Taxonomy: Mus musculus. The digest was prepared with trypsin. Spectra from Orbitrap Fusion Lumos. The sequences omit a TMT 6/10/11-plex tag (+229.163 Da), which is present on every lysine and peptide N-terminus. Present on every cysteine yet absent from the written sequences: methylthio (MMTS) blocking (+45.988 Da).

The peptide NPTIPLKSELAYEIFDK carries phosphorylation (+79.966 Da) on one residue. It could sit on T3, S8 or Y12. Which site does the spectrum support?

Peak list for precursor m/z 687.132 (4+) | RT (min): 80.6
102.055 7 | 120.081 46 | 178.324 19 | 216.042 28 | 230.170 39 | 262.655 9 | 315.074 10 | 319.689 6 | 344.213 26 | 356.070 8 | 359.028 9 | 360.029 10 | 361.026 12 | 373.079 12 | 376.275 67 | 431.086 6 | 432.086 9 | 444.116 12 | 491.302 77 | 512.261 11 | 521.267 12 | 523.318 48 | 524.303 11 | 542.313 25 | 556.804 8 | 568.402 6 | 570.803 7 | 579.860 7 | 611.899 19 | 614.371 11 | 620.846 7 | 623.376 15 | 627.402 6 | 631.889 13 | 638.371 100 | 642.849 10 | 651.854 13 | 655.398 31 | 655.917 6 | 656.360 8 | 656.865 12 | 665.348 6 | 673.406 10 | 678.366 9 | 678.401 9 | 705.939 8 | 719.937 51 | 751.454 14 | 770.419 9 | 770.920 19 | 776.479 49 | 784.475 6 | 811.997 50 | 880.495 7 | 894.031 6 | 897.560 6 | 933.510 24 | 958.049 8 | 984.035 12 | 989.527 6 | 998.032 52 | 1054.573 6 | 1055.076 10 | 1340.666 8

When tested against b9^2+ at 719.937, b10^2+ at 776.479 and b11^2+ at 811.997, the placement at Y12 holds and the placement at S8 does not. b9^2+ at 719.937, b10^2+ at 776.479 and b11^2+ at 811.997 can be explained by Y12 but not by T3. Site assignment: Y12 (NPTIPLKSELAY(ph)EIFDK).

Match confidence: 99%
Assigned peaks: 102.06 -> Imm-E | 120.08 -> Imm-F | 216.04 -> Imm-Y(ph) | 230.17 -> tag ion | 315.07 -> int(AY(ph)) | 319.69 -> y3^2+ | 344.21 -> b1 | 373.08 -> int(Y(ph)E) | 376.28 -> y1 | 444.12 -> int(AY(ph)E) | 491.30 -> y2 | 524.30 -> b3-H2O | 542.31 -> b3 | 568.40 -> int(PLK) | 611.90 -> b7^2+ | 627.40 -> a4 | 638.37 -> y3 | 655.40 -> b4 | 719.94 -> b9^2+ | 751.45 -> y4 | 776.48 -> b10^2+ | 784.48 -> int(PLKSE) | 812.00 -> b11^2+ | 880.50 -> y5 | 897.56 -> int(PLKSEL) | 933.51 -> b12^2+ | 989.53 -> b13-NH3^2+ | 998.03 -> b13^2+ | 1054.57 -> b14^2+ | 1055.08 -> b14^2+ isotope